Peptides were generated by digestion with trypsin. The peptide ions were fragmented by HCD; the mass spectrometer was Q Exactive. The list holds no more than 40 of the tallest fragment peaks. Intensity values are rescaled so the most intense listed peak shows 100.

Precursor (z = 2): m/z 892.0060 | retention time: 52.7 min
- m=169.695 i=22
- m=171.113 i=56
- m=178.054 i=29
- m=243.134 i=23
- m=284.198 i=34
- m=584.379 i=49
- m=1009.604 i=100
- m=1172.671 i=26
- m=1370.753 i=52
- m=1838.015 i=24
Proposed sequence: VALEPTYPSQLPQLVK [0.90]
Formula: C83H135N19O24 | Error: +2.6 ppm | Bond coverage: 6 of 15 | Precursor neutral mass: 1781.997 Da
Fragment annotation: 171.113 b2, 243.134 int. LE, 284.198 b3, 584.379 y5, 1009.604 y9, 1172.671 y10, 1370.753 y12